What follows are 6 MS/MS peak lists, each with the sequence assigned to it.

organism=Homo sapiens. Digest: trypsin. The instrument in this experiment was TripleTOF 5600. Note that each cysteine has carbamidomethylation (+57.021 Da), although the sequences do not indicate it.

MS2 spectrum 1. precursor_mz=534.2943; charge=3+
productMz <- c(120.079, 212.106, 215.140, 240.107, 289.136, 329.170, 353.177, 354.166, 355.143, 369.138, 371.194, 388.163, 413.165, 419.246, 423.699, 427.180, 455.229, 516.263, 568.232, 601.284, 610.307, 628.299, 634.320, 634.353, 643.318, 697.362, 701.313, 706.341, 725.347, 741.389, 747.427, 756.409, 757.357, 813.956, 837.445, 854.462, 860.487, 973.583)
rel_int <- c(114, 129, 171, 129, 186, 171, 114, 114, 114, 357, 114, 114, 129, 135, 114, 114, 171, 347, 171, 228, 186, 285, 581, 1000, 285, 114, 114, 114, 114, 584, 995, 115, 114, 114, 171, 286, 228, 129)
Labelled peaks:
y3 419.246
y6 747.427
y7 860.487
y8 973.583
b5 628.299
b6 741.389
b7 854.462
y2-NH3 289.136
y4-NH3 516.263
b3-NH3 369.138
b7-NH3 837.445
IT internal 215.140
EQL internal 371.194
ID: QEQLELLITNLMR
ID confidence: 90%
Theoretical neutral mass: 1599.8654 Da | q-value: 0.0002 | Species: Homo sapiens | Order not shown by the fragments: Q1-E5, I8-N10, L11-R13

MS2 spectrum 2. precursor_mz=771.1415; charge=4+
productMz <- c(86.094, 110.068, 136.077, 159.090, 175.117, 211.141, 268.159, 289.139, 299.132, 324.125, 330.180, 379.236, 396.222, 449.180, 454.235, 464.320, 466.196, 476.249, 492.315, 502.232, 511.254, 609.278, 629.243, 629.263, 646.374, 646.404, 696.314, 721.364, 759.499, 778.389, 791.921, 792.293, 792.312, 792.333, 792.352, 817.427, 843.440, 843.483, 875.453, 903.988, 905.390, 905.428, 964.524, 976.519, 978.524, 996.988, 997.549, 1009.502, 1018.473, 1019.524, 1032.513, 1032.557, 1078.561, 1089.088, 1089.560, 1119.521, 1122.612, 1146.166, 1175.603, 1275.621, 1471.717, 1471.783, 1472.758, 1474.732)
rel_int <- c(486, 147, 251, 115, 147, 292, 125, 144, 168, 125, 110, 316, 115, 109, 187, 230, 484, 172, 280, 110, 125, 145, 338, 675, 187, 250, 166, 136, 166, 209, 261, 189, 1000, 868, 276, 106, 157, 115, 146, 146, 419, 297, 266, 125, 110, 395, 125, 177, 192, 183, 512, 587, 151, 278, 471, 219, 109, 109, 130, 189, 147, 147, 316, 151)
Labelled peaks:
y1 175.117
y3 466.196
y4 629.263
y5 792.312
y6 905.390
y7 1018.473
y9 1275.621
y11 1471.717
b2 211.141
b4 379.236
b5 492.315
b7 646.404
b18^2 903.988
b20^2 1032.513
b21^2 1089.088
a5 464.320
PGLQ internal 396.222
imm(L/I) 86.094
imm(Y) 136.077
imm(W) 159.090
ID: LPAPLPGLQDGEVEGHPVWALIYYCMR
ID confidence: 90%
Theoretical neutral mass: 3080.5252 Da | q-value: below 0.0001 | Species: Homo sapiens | Order not shown by the fragments: L1-P2, A3-P4, P6-G7, L8-H16, P17-V18, W19-A20, C25-M26

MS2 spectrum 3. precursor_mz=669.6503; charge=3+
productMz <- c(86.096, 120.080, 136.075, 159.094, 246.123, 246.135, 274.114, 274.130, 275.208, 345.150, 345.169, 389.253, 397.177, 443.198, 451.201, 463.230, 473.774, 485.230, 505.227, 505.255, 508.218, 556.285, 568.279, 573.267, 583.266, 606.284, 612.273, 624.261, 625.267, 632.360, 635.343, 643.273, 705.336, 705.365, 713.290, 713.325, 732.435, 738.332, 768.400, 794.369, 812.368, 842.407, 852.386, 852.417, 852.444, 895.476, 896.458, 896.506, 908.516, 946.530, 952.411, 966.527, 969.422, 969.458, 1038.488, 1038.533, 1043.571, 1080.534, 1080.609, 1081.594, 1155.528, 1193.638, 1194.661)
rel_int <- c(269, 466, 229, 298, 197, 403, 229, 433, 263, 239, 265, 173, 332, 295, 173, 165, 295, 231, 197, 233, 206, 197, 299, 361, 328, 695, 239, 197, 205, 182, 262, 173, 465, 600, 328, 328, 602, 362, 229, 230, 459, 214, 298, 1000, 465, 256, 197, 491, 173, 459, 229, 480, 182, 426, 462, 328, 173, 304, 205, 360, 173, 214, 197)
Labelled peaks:
y5 505.227
y6 606.284
y7 705.365
y8 852.417
y9 1038.488
b5 573.267
b9 969.458
b10 1155.528
b9-NH3 952.411
a2 246.123
imm(L/I) 86.096
imm(F) 120.080
imm(W) 159.094
ID: CIAVEPGNQWFVTGSADR
ID confidence: 90%
Theoretical neutral mass: 2005.9316 Da | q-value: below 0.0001 | Species: Homo sapiens | Order not shown by the fragments: C1-E5, P6-Q9, G14-R18

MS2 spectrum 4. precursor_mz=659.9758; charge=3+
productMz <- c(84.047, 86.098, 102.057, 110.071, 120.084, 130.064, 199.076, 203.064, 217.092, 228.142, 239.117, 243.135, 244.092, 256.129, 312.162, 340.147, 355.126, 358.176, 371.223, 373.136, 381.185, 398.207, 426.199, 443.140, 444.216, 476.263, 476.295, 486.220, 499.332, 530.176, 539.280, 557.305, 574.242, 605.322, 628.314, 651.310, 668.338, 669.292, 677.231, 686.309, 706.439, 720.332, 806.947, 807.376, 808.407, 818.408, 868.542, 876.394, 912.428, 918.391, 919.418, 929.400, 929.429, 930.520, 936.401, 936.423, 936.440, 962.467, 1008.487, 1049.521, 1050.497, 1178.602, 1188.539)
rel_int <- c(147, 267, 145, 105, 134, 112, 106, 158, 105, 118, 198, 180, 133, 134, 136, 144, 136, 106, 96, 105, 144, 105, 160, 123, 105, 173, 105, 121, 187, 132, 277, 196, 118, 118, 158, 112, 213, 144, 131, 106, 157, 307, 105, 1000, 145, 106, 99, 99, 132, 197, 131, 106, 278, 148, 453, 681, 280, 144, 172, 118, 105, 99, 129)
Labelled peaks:
y4 476.263
y5 605.322
y6 720.332
y7 807.376
y8 936.423
y9 1049.521
b4 444.216
b5 557.305
b8 929.429
y3-H2O 371.223
y8-H2O 918.391
b2-H2O 199.076
b3-H2O 312.162
b4-H2O 426.199
b5-H2O 539.280
b6-H2O 668.338
a1 102.057
EDQ-H2O internal 355.126
EDQ internal 373.136
LEDQ internal 486.220
imm(L/I) 86.098
ID: ESLNLEDQIESDESELK
ID confidence: 90%
Theoretical neutral mass: 1976.9062 Da | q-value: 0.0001 | Species: Homo sapiens | Order not shown by the fragments: E1-N4, E6-Q8, S14-K17

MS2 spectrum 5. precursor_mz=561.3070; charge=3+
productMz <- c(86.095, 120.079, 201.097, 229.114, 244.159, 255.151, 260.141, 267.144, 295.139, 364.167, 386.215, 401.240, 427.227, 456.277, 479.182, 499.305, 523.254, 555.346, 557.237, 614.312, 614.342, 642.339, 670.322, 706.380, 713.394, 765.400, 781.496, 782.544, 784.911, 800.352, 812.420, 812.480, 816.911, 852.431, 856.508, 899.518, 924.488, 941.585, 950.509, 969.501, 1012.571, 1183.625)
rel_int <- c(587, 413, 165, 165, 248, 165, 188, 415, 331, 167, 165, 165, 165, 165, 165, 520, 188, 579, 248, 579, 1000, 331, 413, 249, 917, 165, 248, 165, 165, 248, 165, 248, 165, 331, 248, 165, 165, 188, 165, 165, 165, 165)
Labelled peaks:
y3 386.215
y4 499.305
y6 713.394
y9 1012.571
b2 295.139
b4 557.237
b5 670.322
b8 969.501
b10 1183.625
b6-H2O 765.400
b7-H2O 852.431
a2 267.144
FFDI internal 523.254
imm(L/I) 86.095
imm(F) 120.079
ID: FFFDILSVVDLNPR
ID confidence: 90%
Theoretical neutral mass: 1680.8875 Da | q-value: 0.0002 | Species: Homo sapiens | Order not shown by the fragments: F3-D4, L6-V8, V9-D10, N12-R14

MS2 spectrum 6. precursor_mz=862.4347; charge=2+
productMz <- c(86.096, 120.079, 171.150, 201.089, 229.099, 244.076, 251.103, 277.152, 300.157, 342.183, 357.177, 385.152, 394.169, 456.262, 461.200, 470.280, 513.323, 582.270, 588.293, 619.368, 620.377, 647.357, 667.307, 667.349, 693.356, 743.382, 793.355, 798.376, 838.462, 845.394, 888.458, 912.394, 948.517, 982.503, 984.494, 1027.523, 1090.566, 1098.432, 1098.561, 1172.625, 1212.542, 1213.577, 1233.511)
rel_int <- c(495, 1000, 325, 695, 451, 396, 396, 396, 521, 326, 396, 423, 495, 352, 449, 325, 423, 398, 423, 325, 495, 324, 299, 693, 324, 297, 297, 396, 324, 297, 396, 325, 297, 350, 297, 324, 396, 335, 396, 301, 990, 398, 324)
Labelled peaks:
y5 667.349
b2 201.089
b3 300.157
y2-NH3 277.152
imm(L/I) 86.096
imm(F) 120.079
ID: EAVVLPMWMPEFFK
ID confidence: 90%
Theoretical neutral mass: 1722.8514 Da | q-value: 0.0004 | Species: Homo sapiens | Order not shown by the fragments: E1-A2, V4-M9, P10-K14